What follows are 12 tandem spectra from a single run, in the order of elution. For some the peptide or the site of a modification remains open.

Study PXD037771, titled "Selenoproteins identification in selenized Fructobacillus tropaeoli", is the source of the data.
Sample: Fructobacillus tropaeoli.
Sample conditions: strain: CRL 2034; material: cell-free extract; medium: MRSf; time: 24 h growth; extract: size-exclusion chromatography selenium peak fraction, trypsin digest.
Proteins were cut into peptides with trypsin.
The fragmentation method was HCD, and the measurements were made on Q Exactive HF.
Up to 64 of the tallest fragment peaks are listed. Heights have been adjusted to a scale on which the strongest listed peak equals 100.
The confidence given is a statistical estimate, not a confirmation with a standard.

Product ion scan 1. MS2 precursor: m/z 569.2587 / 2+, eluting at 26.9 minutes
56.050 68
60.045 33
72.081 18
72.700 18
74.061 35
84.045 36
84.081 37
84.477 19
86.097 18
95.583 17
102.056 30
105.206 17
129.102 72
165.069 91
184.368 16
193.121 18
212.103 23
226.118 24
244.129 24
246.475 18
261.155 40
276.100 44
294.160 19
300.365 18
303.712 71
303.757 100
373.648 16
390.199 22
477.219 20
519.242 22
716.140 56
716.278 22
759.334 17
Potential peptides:
  M(+15.99)QTLEEENK | 99%
Matched peaks: 261.155 is y(2), 390.199 is y(3), 519.242 is y(4), 276.100 is b(2), 129.102 is y(1)-H2O, 244.129 is y(2)-NH3, 212.103 is b(2)-CH4SO, 74.061 is imm. T, 84.045 is imm. E-H2O, 84.081 is imm. K-NH3, 86.097 is imm. L/I, 102.056 is imm. E

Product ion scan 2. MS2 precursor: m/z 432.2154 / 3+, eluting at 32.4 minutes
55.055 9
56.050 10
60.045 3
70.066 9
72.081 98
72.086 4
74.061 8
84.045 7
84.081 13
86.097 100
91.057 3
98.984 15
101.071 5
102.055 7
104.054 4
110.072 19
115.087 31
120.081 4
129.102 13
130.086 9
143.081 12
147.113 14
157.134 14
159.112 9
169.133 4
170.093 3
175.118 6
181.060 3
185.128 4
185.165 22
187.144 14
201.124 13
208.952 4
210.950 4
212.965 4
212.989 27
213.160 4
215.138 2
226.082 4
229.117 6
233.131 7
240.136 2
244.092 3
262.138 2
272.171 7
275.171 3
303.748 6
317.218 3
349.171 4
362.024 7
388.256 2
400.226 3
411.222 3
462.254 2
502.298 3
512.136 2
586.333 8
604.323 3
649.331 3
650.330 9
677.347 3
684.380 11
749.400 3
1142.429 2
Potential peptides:
  VENMHGNIQPR | 95%
Matched peaks: 175.118 is y(1), 272.171 is y(2), 400.226 is y(3), 684.380 is y(6), 411.222 is y(7)²⁺, 229.117 is b(2), 201.124 is a(2), 226.082 is internal-EN-H2O, 244.092 is internal-EN, 70.066 is imm. P, 72.081 is imm. V, 84.045 is imm. E-H2O, 86.097 is imm. L/I, 101.071 is imm. Q, 102.055 is imm. E, 104.054 is imm. M, 110.072 is imm. H

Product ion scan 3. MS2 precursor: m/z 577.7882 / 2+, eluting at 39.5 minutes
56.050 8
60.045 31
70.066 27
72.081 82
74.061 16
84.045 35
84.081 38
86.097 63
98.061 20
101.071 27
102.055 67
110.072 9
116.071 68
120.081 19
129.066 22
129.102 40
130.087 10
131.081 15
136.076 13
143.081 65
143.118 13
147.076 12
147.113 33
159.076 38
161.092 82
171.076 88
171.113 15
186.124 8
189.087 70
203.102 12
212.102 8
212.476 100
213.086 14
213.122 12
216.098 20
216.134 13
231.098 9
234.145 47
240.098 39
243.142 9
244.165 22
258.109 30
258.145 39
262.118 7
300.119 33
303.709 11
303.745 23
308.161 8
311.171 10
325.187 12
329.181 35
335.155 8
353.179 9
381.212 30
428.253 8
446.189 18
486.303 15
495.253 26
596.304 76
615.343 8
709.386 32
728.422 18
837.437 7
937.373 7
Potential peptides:
  STEQITNFSK | 99%
Matched peaks: 147.113 is y(1), 234.145 is y(2), 381.212 is y(3), 495.253 is y(4), 596.304 is y(5), 709.386 is y(6), 837.437 is y(7), 189.087 is b(2), 446.189 is b(4), 129.102 is y(1)-H2O, 130.087 is y(1)-NH3, 216.134 is y(2)-H2O, 171.076 is b(2)-H2O, 300.119 is b(3)-H2O, 60.045 is a(1), 161.092 is a(2), 311.171 is internal-ITN-H2O, 329.181 is internal-ITN, 74.061 is imm. T, 84.045 is imm. E-H2O, 84.081 is imm. K-NH3, 86.097 is imm. L/I, 101.071 is imm. Q, 102.055 is imm. E, 120.081 is imm. F

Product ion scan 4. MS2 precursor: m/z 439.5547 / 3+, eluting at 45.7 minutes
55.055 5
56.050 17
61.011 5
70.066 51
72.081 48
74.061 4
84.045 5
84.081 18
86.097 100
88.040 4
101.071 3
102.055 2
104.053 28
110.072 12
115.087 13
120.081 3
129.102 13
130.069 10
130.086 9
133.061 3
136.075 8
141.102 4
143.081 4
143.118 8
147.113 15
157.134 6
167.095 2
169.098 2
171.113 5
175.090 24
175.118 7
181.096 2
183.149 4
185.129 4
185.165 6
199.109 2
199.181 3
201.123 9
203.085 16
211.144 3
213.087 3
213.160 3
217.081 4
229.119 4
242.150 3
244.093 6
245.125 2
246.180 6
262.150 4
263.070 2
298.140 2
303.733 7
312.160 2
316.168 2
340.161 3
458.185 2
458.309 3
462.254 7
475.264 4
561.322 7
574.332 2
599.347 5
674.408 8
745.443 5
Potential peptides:
  DQVDM(+15.99)LPNGAIK | 70%
Matched peaks: 147.113 is y(1), 74.061 is y(1)²⁺, 599.347 is y(6), 244.093 is b(2), 458.185 is b(4), 129.102 is y(1)-H2O, 130.086 is y(1)-NH3, 88.040 is a(1), 157.134 is internal-AI-CO, 183.149 is internal-LP-CO, 185.129 is internal-AI, 211.144 is internal-LP, 242.150 is internal-GAI, 263.070 is internal-DM(+15.99), 340.161 is internal-PNGA, 70.066 is imm. P, 72.081 is imm. V, 84.045 is imm. Q-NH3, 84.081 is imm. K-NH3, 86.097 is imm. L/I, 101.071 is imm. Q, 104.053 is imm. M

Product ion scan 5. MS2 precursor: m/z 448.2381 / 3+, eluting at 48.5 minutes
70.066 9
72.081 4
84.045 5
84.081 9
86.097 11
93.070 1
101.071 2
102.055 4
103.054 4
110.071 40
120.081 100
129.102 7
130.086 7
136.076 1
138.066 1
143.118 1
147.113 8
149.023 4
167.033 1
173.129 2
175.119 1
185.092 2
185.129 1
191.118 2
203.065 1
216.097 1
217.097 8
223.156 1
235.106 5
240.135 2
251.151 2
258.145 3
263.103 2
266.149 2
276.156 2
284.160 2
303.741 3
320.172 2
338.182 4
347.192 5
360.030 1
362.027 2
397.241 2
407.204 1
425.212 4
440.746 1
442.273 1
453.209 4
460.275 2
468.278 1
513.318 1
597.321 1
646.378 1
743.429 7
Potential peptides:
  FDSLHPSVLAEK | 99%
Matched peaks: 147.113 is y(1), 276.156 is y(2), 347.192 is y(3), 460.275 is y(4), 646.378 is y(6), 743.429 is y(7), 440.746 is y(8)²⁺, 263.103 is b(2), 129.102 is y(1)-H2O, 130.086 is y(1)-NH3, 258.145 is y(2)-H2O, 235.106 is a(2), 185.092 is internal-PS, 185.129 is internal-LA, 203.065 is internal-DS, 223.156 is internal-LH-CO, 251.151 is internal-LH, 266.149 is internal-PSV-H2O, 284.160 is internal-PSV, 320.172 is internal-SLH-H2O, 338.182 is internal-SLH, 397.241 is internal-PSVL, 453.209 is internal-DSLH, 468.278 is internal-PSVLA, 597.321 is internal-PSVLAE, 70.066 is imm. P, 72.081 is imm. V, 84.045 is imm. E-H2O, 84.081 is imm. K-NH3, 86.097 is imm. L/I, 102.055 is imm. E, 110.071 is imm. H, 120.081 is imm. F

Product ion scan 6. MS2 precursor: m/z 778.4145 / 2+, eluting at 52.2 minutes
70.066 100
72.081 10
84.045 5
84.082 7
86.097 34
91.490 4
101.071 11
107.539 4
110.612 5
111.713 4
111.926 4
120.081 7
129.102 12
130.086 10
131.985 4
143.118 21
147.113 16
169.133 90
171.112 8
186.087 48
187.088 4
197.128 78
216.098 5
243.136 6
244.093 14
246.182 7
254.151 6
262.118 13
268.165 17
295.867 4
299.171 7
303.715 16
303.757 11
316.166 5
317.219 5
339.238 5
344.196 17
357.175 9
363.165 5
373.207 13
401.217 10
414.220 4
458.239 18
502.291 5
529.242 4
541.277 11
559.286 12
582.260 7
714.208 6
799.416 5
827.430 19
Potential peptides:
  GIPVFNTPGGNANAVK | 90%
Matched peaks: 147.113 is y(1), 246.182 is y(2), 317.219 is y(3), 502.291 is y(5), 827.430 is y(9), 414.220 is y(9)²⁺, 171.112 is b(2), 268.165 is b(3), 129.102 is y(1)-H2O, 130.086 is y(1)-NH3, 143.118 is a(2), 344.196 is internal-PVF, 363.165 is internal-FNT, 458.239 is internal-PVFN, 559.286 is internal-PVFNT, 70.066 is imm. P, 72.081 is imm. V, 84.082 is imm. K-NH3, 86.097 is imm. L/I, 120.081 is imm. F

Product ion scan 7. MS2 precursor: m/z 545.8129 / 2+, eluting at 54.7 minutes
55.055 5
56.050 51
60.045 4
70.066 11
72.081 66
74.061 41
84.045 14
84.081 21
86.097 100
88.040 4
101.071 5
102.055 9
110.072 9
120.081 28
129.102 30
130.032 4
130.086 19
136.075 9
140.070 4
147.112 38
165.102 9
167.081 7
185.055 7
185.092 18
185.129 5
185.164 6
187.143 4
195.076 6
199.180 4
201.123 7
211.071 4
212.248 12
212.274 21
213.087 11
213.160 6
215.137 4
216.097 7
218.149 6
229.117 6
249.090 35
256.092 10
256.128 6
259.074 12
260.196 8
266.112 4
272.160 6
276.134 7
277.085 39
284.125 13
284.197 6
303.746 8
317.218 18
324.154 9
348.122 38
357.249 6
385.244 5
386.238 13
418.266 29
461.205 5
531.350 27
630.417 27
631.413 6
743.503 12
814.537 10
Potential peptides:
  M(+15.99)EALVLTGLK | 99%
Matched peaks: 147.112 is y(1), 260.196 is y(2), 317.218 is y(3), 418.266 is y(4), 531.350 is y(5), 630.417 is y(6), 743.503 is y(7), 814.537 is y(8), 277.085 is b(2), 348.122 is b(3), 461.205 is b(4), 129.102 is y(1)-H2O, 130.086 is y(1)-NH3, 213.087 is b(2)-CH4SO, 259.074 is b(2)-H2O, 284.125 is b(3)-CH4SO, 249.090 is a(2), 185.129 is internal-AL, 185.164 is internal-LV-CO, 187.143 is internal-LT-CO, 213.160 is internal-LV, 215.137 is internal-LT, 272.160 is internal-LTG, 284.197 is internal-ALV, 385.244 is internal-LTGL, 72.081 is imm. V, 74.061 is imm. T, 84.045 is imm. E-H2O, 84.081 is imm. K-NH3, 86.097 is imm. L/I, 102.055 is imm. E

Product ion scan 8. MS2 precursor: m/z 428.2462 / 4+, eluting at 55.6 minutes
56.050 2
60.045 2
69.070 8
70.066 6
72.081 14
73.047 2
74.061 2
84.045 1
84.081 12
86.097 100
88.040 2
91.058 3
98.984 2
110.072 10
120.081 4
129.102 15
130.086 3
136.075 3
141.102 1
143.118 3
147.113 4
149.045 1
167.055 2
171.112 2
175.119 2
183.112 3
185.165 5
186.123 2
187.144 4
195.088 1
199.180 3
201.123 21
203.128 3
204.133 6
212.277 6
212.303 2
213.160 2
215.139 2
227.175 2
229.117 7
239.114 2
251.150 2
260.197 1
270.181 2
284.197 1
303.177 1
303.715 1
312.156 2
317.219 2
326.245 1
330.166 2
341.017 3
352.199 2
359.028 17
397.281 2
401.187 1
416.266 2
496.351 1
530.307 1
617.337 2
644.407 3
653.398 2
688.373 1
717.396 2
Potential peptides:
  IDLTLHTAKPGM(+15.99)VIGK | 90%
Matched peaks: 147.113 is y(1), 74.061 is y(1)²⁺, 204.133 is y(2), 317.219 is y(3), 717.396 is y(7), 229.117 is b(2), 129.102 is y(1)-H2O, 130.086 is y(1)-NH3, 186.123 is y(2)-H2O, 653.398 is y(7)-CH4SO, 688.373 is b(13)-H2O²⁺, 201.123 is a(2), 143.118 is internal-IG-CO, 171.112 is internal-IG, 185.165 is internal-VI-CO, 187.144 is internal-LT-CO, 213.160 is internal-VI, 215.139 is internal-LT, 239.114 is internal-HT, 251.150 is internal-LH, 270.181 is internal-VIG, 312.156 is internal-DLT-H2O, 330.166 is internal-DLT, 352.199 is internal-TLH, 401.187 is internal-PGM(+15.99)V, 70.066 is imm. P, 72.081 is imm. V, 84.081 is imm. K-NH3, 86.097 is imm. L/I, 88.040 is imm. D, 110.072 is imm. H

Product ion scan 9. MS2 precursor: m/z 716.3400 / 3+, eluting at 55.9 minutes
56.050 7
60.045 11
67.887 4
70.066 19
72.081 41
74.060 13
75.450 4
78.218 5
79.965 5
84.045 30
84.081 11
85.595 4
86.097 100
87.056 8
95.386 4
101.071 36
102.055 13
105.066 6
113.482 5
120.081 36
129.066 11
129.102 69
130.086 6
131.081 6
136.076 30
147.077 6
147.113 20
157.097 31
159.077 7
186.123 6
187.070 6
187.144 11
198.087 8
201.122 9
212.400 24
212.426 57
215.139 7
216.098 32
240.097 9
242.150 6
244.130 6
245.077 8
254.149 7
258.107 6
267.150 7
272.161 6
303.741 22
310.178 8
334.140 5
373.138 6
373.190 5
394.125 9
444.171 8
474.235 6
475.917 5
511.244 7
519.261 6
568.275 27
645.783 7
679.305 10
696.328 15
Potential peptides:
  GVSQFFADEQAGTIQGSNYK | 90%
Matched peaks: 147.113 is y(1), 74.060 is y(1)²⁺, 310.178 is y(2), 511.244 is y(4), 568.275 is y(5), 696.328 is y(6), 157.097 is b(2), 244.130 is b(3), 519.261 is b(5), 130.086 is y(1)-NH3, 147.077 is y(2)-NH3²⁺, 679.305 is y(6)-NH3, 129.102 is a(2), 129.066 is internal-AG, 131.081 is internal-GT-CO, 159.077 is internal-GT, 187.070 is internal-AD, 187.144 is internal-TI-CO, 198.087 is internal-SQ-H2O, 215.139 is internal-TI, 216.098 is internal-SQ, 240.097 is internal-EQ-H2O, 242.150 is internal-IQ, 245.077 is internal-DE, 254.149 is internal-GTI-H2O, 258.107 is internal-EQ, 272.161 is internal-GTI, 334.140 is internal-FAD, 373.138 is internal-DEQ, 444.171 is internal-ADEQ, 60.045 is imm. S, 72.081 is imm. V, 84.045 is imm. E-H2O, 84.081 is imm. K-NH3, 86.097 is imm. L/I, 87.056 is imm. N, 101.071 is imm. Q, 102.055 is imm. E, 120.081 is imm. F, 136.076 is imm. Y

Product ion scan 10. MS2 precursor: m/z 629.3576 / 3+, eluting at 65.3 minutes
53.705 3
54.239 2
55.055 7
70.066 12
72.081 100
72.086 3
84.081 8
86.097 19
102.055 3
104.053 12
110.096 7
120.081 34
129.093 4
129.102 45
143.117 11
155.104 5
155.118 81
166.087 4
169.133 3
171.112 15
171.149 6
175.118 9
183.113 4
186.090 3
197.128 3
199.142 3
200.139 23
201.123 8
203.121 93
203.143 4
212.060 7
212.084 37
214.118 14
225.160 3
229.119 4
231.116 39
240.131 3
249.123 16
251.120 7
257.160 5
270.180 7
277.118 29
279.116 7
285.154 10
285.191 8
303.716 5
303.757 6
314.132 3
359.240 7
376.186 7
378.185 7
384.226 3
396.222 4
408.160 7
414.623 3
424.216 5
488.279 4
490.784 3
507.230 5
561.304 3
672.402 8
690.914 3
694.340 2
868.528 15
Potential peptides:
  VMFEVGGVAKPVALEALR | 90%
Matched peaks: 175.118 is y(1), 359.240 is y(3), 488.279 is y(4), 672.402 is y(6), 868.528 is y(8), 231.116 is b(2), 378.185 is b(3), 507.230 is b(4), 203.121 is a(2), 143.117 is internal-VA-CO, 169.133 is internal-PV-CO, 171.112 is internal-VA, 197.128 is internal-PV, 200.139 is internal-AK, 201.123 is internal-EV-CO, 214.118 is internal-VGG, 229.119 is internal-EV, 249.123 is internal-FE-CO, 251.120 is internal-MF-CO, 277.118 is internal-FE, 279.116 is internal-MF, 285.154 is internal-GGVA, 376.186 is internal-FEV, 408.160 is internal-MFE, 70.066 is imm. P, 72.081 is imm. V, 84.081 is imm. K-NH3, 86.097 is imm. L/I, 102.055 is imm. E, 104.053 is imm. M, 120.081 is imm. F

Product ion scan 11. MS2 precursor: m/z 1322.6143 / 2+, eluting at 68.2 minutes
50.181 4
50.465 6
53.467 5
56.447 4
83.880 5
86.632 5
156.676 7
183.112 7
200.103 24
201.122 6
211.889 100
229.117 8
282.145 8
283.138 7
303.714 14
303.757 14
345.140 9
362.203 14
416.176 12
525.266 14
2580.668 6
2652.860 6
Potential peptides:
  EVAQTDMPANYMWALGNQVYSGAK | 60%
Matched peaks: 362.203 is y(4), 525.266 is y(5), 229.117 is b(2), 282.145 is b(3)-H2O, 201.122 is a(2)

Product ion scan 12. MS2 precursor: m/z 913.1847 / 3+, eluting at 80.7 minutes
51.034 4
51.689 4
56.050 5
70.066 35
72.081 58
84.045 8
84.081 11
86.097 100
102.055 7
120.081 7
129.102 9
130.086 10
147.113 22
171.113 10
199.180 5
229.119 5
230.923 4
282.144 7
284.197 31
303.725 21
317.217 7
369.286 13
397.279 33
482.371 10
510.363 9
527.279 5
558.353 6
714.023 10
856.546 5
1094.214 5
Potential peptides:
  LGLILPAYNEEEVLPTTLNVLQGIK | 90%
Matched peaks: 147.113 is y(1), 317.217 is y(3), 558.353 is y(5), 171.113 is b(2), 284.197 is b(3), 397.279 is b(4), 510.363 is b(5), 129.102 is y(1)-H2O, 130.086 is y(1)-NH3, 369.286 is a(4), 482.371 is a(5), 229.119 is internal-EV, 527.279 is internal-PTTLN, 70.066 is imm. P, 72.081 is imm. V, 84.045 is imm. E-H2O, 84.081 is imm. K-NH3, 86.097 is imm. L/I, 102.055 is imm. E